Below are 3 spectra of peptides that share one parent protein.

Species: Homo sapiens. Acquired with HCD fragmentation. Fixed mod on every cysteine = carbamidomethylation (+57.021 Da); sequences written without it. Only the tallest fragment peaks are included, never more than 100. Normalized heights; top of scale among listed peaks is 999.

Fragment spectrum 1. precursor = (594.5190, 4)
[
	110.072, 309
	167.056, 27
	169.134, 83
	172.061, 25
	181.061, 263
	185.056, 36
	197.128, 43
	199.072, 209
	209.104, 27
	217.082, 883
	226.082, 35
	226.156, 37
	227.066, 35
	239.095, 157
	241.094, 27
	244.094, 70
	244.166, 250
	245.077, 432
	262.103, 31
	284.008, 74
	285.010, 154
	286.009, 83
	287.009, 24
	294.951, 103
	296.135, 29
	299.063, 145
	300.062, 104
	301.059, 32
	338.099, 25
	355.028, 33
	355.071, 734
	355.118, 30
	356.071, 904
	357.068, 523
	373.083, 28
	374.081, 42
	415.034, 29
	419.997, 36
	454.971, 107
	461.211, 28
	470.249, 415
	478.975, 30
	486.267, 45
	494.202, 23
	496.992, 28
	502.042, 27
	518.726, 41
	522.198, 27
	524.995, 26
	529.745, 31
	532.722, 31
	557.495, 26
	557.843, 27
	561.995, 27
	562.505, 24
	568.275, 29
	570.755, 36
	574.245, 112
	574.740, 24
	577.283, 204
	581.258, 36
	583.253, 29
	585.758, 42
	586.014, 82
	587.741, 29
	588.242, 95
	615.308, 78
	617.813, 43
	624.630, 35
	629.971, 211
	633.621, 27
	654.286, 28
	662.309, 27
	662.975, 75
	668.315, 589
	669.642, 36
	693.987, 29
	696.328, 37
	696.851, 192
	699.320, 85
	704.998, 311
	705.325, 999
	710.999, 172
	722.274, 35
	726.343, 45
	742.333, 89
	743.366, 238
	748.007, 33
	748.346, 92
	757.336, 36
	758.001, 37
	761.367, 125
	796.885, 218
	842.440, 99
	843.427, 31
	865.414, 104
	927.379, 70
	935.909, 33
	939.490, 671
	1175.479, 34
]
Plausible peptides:
1) DEQDGTHAEGTTGHPVQENQPK (confidence 0.99)
Ion assignments: y2 at 244.166, y4 at 486.267, y5 at 615.308, y6 at 743.366, y7 at 842.440, y8 at 939.490, y8++ at 470.249, y11++ at 617.813, y13++ at 696.851, y14++ at 761.367, y15++ at 796.885, y16++ at 865.414, y16+++ at 577.283, y18+++ at 629.971, y19+++ at 668.315, y20+++ at 710.999, b2 at 245.077, y2-H2O at 226.156, y6-NH3 at 726.343, b2-H2O at 227.066, a2 at 217.082, internal-PV-CO at 169.134, internal-PV at 197.128, internal-HA at 209.104, internal-QD at 244.094, internal-GTH at 296.135, internal-PVQEN at 568.275, internal-PVQENQ at 696.328, Imm-H at 110.072

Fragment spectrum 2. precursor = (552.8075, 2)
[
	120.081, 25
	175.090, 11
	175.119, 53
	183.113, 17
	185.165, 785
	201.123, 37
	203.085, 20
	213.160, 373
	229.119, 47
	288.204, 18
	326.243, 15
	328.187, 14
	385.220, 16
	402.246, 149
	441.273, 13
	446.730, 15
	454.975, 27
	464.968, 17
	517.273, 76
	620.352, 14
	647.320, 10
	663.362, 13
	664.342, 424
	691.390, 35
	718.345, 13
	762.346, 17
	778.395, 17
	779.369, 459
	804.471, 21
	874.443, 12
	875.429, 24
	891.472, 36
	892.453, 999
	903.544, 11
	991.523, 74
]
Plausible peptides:
1) LVLDFN[Deamidated]NIR (confidence 0.99)
Ion assignments: y1 at 175.119, y2 at 288.204, y3 at 402.246, y4 at 517.273, y5 at 664.342, y6 at 779.369, y7 at 892.453, y7++ at 446.730, y8 at 991.523, b2 at 213.160, b3 at 326.243, b4 at 441.273, y3-NH3 at 385.220, y5-NH3 at 647.320, y6-NH3 at 762.346, y7-H2O at 874.443, y7-NH3 at 875.429, a2 at 185.165, internal-LD-CO at 201.123, internal-LD at 229.119, internal-VLD at 328.187, Imm-F at 120.081

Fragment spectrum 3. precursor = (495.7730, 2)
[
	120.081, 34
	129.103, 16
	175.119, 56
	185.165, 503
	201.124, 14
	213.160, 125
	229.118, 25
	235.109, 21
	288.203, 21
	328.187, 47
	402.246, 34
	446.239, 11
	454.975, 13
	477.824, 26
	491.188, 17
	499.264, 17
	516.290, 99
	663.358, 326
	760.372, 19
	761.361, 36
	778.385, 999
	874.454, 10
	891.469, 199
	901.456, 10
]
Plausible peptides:
1) VLDFNNIR (confidence 0.99)
Ion assignments: y1 at 175.119, y2 at 288.203, y3 at 402.246, y4 at 516.290, y5 at 663.358, y6 at 778.385, y7 at 891.469, y7++ at 446.239, b2 at 213.160, b3 at 328.187, y4-NH3 at 499.264, y6-H2O at 760.372, y6-NH3 at 761.361, a2 at 185.165, internal-LD-CO at 201.124, internal-LD at 229.118, internal-DFNN at 491.188, Imm-F at 120.081

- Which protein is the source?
  Dickkopf-related protein 4 (DKK4, Q9UBT3).

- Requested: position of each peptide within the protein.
  LVLDFNNIR (19-27), VLDFNNIR (20-27), DEQDGTHAEGTTGHPVQENQPK (105-126).

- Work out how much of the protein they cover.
  They cover 14% of the protein, 31 of its 224 residues.